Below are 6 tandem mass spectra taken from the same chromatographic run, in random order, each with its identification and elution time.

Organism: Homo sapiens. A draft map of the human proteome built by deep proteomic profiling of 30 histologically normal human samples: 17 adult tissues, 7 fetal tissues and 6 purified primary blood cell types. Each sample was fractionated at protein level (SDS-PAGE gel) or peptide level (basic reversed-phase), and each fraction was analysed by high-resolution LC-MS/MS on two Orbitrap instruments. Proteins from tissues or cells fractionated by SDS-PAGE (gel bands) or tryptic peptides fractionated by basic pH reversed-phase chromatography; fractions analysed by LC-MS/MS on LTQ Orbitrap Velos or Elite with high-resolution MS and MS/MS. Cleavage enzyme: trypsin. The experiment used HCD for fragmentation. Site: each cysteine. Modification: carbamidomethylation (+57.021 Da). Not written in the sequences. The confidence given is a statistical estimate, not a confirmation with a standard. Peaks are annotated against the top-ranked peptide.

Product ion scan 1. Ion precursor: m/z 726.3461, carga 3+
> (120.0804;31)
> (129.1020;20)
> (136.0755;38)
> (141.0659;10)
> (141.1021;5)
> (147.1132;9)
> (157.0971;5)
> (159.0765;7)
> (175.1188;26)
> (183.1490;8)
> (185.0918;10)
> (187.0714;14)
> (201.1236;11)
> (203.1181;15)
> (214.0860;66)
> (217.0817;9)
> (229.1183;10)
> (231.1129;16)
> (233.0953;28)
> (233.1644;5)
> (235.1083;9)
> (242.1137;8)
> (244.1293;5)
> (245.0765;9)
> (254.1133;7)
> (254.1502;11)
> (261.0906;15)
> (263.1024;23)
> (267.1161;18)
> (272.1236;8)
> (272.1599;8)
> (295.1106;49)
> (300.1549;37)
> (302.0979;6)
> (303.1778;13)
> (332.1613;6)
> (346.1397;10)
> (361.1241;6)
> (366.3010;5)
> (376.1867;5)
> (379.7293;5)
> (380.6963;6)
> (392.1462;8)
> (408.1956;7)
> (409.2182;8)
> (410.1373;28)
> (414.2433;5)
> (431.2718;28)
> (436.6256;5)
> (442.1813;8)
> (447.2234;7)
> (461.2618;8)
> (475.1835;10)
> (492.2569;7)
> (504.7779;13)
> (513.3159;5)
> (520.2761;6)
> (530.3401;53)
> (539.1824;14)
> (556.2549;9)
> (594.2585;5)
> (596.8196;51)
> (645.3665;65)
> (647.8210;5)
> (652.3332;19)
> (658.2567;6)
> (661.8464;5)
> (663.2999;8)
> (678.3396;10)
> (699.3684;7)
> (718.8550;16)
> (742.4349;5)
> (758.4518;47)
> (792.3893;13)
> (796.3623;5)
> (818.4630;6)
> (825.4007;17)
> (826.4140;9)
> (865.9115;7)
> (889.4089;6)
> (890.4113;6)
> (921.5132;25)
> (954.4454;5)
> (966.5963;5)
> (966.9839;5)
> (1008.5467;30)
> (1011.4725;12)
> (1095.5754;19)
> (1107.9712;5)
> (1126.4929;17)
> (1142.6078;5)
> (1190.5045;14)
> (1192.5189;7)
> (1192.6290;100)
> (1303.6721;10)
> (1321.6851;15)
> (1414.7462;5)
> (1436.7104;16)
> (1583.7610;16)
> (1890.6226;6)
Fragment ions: imm. F 120.08; imm. Y 136.08; PS-CO internal 157.10; a2 159.08; y1 175.12; PS internal 185.09; b2 187.07; DI-CO internal 201.12; DE-CO internal 217.08; DI internal 229.12; FD-CO internal 235.11; DE internal 245.08; PSS-H2O internal 254.11; FD internal 263.10; FM(+15.99)-CO internal 267.12; PSS internal 272.12; a3 272.16; FM(+15.99) internal 295.11; b3 300.15; y2 303.18; DIF internal 376.19; y6²⁺ 379.73; FDE internal 392.15; IFM(+15.99) internal 408.20; M(+15.99)FD internal 410.14; y3-NH3 414.24; y3 431.27; FM(+15.99)F internal 442.18; b4 447.22; y7²⁺ 461.26; y8²⁺ 504.78; y4-NH3 513.32; y4 530.34; M(+15.99)FDE internal 539.18; b5 594.26; y10²⁺ 596.82; y5 645.37; y11-H2O²⁺ 652.33; PSSYLD internal 663.30; y12²⁺ 718.86; y6 758.45; y13²⁺ 792.39; y14²⁺ 865.91; y7 921.51; y8 1008.55; y9 1095.58; b11-CH4SO 1192.52; y10 1192.63; y11-H2O 1303.67; y11 1321.69; y12 1436.71; y13 1583.76
Proposed sequence: ADIFM(+15.99)FDEPSSYLDVKQR [99%]
RT (min): 61.7

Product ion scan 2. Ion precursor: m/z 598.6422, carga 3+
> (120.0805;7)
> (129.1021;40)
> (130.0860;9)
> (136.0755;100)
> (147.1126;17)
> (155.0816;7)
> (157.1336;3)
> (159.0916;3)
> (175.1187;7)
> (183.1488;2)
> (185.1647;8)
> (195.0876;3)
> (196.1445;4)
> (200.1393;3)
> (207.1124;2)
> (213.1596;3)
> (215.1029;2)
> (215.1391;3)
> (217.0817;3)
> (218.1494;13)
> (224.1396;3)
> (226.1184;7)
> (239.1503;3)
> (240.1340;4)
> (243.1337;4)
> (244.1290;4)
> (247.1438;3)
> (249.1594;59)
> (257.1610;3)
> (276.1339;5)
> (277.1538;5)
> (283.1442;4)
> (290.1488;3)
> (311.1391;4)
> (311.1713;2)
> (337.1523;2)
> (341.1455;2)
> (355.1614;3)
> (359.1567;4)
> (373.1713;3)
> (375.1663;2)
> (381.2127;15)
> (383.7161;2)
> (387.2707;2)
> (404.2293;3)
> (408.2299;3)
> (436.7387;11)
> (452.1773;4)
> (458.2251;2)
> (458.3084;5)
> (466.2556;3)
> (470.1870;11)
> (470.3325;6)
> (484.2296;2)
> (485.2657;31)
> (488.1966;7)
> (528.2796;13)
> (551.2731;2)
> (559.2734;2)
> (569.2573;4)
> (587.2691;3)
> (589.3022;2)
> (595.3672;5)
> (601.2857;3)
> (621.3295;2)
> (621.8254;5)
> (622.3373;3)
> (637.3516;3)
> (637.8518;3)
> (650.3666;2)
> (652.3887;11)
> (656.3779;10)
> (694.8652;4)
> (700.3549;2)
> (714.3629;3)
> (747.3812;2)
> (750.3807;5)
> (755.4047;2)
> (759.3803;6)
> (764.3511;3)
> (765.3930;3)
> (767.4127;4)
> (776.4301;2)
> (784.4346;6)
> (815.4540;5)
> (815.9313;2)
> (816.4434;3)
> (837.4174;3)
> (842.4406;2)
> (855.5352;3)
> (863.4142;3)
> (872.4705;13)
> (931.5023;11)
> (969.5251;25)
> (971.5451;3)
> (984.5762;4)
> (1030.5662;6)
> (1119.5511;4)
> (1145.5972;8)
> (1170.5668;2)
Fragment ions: imm. F 120.08; y1-H2O 129.10; y1-NH3 130.09; imm. Y 136.08; y1 147.11; y2-H2O 200.14; DV internal 215.10; IE-CO internal 215.14; y2 218.15; IE internal 243.13; DK internal 244.13; VF internal 247.14; a2 249.16; QK internal 257.16; FQ internal 276.13; b2 277.15; FY-CO internal 283.14; FY internal 311.14; EDK-H2O internal 355.16; DKD internal 359.16; EDK internal 373.17; y3 381.21; FQK internal 404.23; DKDV internal 458.23; y7²⁺ 466.26; EDKD internal 488.20; y4 528.28; y10²⁺ 637.35; y10²⁺ 13C 637.85; y5 656.38; y11²⁺ 694.87; y12-H2O²⁺ 750.38; y12²⁺ 759.38; b6 764.35; y6-NH3 767.41; y6 784.43; y13²⁺ 815.93; b7 863.41; y7 931.50; y8 1030.57; y9 1145.60
Proposed sequence: YIEDKDVFQKFYAK [99%]
RT (min): 49.7

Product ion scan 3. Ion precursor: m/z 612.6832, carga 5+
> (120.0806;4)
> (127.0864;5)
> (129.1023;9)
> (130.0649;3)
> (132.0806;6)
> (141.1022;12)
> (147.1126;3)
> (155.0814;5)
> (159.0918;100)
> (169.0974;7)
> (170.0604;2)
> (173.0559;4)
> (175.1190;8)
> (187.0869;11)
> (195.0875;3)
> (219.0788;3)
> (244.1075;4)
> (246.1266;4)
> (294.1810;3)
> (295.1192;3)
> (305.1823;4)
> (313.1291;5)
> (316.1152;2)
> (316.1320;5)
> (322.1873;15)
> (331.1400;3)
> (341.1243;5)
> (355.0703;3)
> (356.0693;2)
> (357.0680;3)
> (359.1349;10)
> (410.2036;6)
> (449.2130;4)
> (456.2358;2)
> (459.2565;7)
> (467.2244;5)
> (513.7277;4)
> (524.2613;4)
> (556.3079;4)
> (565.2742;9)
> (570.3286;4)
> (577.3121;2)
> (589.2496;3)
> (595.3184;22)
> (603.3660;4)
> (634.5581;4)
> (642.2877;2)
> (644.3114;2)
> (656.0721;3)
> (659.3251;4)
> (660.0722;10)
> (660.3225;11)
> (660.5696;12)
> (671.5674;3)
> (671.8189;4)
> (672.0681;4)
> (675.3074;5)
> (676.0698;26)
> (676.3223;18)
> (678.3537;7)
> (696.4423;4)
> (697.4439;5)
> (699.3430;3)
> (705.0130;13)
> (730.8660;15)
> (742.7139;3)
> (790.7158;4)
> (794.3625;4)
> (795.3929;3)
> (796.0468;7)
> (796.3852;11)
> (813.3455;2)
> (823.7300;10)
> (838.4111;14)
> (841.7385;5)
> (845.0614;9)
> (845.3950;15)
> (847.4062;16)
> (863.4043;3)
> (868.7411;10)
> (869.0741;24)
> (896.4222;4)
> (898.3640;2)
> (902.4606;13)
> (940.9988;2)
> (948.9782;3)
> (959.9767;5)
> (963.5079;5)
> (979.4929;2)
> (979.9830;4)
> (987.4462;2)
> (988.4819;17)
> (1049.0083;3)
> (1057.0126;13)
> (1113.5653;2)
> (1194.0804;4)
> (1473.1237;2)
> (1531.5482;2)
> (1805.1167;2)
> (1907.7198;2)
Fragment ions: imm. F 120.08; PA-CO internal 141.10; imm. W 159.09; PA internal 169.10; b2 173.06; y1 175.12; HG internal 195.09; AM(+15.99) internal 219.08; GW internal 244.11; PAM(+15.99) internal 316.13; y2 322.19; a3 331.14; b3-H2O 341.12; b3 359.13; y4 565.27; PAM(+15.99)CI internal 589.25; y16³⁺ 659.33; y5 678.35; y17³⁺ 705.01; y11²⁺ 730.87; y18³⁺ 742.71; y19³⁺ 796.05; y19³⁺ 13C 796.39; y13²⁺ 838.41; y20³⁺ 845.06; y20³⁺ 13C 845.40; y21³⁺ 868.74; y21³⁺ 13C 869.07; y14²⁺ 902.46; y15²⁺ 959.98; y7 963.51; y16-NH3²⁺ 979.98; y16²⁺ 988.48; y17²⁺ 1057.01; y18²⁺ 1113.57
Proposed sequence: DGWPAM(+15.99)CIHGDKSQPERDWVLNEFR [99%]
RT (min): 57.2

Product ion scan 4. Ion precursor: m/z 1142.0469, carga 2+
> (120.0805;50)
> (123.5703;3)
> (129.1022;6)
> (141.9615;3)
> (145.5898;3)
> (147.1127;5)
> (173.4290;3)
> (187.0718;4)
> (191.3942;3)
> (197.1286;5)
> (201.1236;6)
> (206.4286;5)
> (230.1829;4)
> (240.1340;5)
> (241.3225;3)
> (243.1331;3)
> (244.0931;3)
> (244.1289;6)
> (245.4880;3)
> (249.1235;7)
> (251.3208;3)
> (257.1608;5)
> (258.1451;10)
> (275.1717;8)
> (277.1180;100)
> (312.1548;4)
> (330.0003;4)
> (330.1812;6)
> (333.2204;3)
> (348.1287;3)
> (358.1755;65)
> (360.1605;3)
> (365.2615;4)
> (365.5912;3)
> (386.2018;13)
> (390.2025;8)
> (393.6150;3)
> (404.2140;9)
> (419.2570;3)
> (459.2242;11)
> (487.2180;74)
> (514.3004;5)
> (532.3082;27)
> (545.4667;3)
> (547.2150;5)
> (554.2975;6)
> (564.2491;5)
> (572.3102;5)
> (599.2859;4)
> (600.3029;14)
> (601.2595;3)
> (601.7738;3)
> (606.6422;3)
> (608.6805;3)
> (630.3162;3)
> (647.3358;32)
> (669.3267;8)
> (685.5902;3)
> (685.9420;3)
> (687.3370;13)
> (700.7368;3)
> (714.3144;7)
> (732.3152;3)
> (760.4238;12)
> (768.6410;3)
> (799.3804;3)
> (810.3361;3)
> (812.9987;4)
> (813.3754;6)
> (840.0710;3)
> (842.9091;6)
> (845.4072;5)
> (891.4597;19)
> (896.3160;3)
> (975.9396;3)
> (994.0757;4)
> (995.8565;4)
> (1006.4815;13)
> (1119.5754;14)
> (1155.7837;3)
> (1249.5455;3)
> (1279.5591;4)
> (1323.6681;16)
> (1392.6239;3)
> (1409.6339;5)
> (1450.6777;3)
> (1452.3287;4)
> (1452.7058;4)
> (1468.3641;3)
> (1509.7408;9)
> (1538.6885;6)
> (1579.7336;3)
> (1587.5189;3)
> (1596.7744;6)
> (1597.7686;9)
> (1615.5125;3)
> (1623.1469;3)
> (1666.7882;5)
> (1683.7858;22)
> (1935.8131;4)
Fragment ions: imm. F 120.08; y1-H2O 129.10; y1 147.11; GE internal 187.07; IS internal 201.12; EI internal 243.13; GEG internal 244.09; DK internal 244.13; FE-CO internal 249.12; y2-H2O 257.16; y2-NH3 258.15; y2 275.17; FE internal 277.12; a3 330.18; b3 358.18; LDM internal 360.16; y3-H2O 386.20; FEI internal 390.20; y3 404.21; a4 459.22; b4 487.22; y4-H2O 514.30; y4 532.31; a5 572.31; b5 600.30; y5-NH3 630.32; y5 647.34; b6-H2O 669.33; b6 687.34; y6 760.42; b8-H2O 813.38; y7 891.46; y8 1006.48; y9 1119.58; y11 1323.67; b13 1392.62; y12 1452.71; y13 1509.74; y14-NH3 1579.73; y14 1596.77; y14 13C 1597.77; y15 1683.79
Proposed sequence: (-17.03)-QVFEISSGEGFLDMIDKEQK [99%]
RT (min): 74.5

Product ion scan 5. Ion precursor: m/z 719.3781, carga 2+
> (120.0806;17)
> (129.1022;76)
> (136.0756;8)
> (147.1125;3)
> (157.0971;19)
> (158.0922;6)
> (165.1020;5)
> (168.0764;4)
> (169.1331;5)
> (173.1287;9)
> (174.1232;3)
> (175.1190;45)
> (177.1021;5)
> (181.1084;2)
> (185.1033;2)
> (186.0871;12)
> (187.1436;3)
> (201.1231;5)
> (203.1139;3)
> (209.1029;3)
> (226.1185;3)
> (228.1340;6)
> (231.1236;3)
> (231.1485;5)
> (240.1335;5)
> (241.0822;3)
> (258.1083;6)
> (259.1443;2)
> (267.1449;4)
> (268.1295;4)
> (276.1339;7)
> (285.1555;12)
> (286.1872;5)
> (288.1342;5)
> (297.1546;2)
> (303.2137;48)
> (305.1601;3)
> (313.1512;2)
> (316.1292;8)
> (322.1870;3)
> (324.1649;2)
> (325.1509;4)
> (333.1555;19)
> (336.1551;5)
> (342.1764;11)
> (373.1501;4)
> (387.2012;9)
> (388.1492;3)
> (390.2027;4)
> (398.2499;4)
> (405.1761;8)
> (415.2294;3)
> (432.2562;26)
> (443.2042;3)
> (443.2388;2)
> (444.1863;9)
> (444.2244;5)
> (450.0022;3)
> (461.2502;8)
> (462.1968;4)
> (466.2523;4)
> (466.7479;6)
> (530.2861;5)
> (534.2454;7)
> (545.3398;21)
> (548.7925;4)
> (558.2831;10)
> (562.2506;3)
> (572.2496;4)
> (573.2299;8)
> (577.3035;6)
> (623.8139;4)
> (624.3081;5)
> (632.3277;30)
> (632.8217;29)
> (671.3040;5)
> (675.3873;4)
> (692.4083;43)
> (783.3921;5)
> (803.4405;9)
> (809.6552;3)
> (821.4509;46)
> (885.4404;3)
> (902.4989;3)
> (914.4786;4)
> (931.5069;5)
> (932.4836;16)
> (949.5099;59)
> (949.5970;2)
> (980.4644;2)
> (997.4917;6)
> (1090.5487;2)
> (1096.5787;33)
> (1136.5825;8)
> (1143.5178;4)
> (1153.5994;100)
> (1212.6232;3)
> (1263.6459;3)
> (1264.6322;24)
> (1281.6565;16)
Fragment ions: imm. F 120.08; a2 129.10; b2 157.10; y1-NH3 158.09; y1 175.12; QG internal 186.09; VQ internal 228.13; QE internal 258.11; b3-H2O 267.14; b3-NH3 268.13; FQ internal 276.13; b3 285.16; y2-NH3 286.19; y2 303.21; b4-H2O 324.16; b4-NH3 325.15; QGF internal 333.16; b4 342.18; EFL internal 390.20; FQE internal 405.18; y3-NH3 415.23; y3 432.26; GFQE internal 462.20; y7-H2O²⁺ 466.25; y7-NH3²⁺ 466.75; y4 545.34; y8²⁺ 548.79; y9²⁺ 577.30; b11-NH3²⁺ 623.81; b11²⁺ 632.33; y10-NH3²⁺ 632.82; y5-NH3 675.39; y5 692.41; y6-H2O 803.44; y6 821.45; y7-H2O 931.51; y7-NH3 932.48; y7 949.51; y8 1096.58; y9-NH3 1136.58; y9 1153.60; b11 1263.65; y10-NH3 1264.63; y10 1281.66
Proposed sequence: GVQGFQEFLEKR [99%]
RT (min): 54.2

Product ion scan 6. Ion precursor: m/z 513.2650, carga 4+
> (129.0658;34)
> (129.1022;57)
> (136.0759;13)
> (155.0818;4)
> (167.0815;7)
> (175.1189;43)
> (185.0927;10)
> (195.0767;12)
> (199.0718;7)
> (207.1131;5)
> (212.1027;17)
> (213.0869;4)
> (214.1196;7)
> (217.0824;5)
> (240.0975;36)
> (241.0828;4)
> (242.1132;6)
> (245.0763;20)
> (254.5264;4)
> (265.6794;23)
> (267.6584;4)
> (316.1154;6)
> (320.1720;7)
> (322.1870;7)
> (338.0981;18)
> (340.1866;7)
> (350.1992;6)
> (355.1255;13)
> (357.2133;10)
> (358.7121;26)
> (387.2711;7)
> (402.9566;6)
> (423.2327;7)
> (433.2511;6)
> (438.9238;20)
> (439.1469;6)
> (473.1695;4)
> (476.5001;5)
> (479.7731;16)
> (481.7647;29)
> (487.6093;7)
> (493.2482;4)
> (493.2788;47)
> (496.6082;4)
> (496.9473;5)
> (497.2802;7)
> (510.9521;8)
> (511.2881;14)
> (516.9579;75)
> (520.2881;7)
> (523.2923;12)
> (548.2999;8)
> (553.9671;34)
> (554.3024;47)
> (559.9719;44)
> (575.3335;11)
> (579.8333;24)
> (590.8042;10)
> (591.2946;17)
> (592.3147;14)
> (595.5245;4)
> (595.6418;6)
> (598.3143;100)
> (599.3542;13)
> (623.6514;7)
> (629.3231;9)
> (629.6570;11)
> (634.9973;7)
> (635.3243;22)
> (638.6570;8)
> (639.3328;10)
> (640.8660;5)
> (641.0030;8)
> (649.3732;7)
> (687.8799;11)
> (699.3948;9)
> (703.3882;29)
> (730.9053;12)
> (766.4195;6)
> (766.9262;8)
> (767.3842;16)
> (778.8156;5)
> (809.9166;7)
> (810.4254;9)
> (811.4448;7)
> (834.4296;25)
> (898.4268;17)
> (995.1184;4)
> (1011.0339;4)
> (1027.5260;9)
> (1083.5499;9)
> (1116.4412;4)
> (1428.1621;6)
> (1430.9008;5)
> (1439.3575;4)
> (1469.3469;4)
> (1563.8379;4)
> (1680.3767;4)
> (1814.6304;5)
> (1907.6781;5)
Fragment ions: imm. Y 136.08; y1 175.12; DE-CO internal 217.08; b2-H2O 240.10; b2-NH3 241.08; DE internal 245.08; y4²⁺ 265.68; DEA internal 316.12; YR internal 320.17; y6-NH3²⁺ 350.20; b3-H2O 355.13; y6²⁺ 358.71; y7²⁺ 423.23; y11³⁺ 438.92; y8²⁺ 479.77; y12³⁺ 493.28; y13³⁺ 516.96; YRLS internal 520.29; y9²⁺ 523.29; y14³⁺ 559.97; y10²⁺ 579.83; y15³⁺ 598.31; y16³⁺ 641.00; y11-NH3²⁺ 649.37; y6-NH3 699.39; y12-NH3²⁺ 730.91; y13-NH3²⁺ 766.42; y13-NH3²⁺ 13C 766.93
Proposed sequence: EQDEAYRLSLEADRAKR [99%]
RT (min): 30.6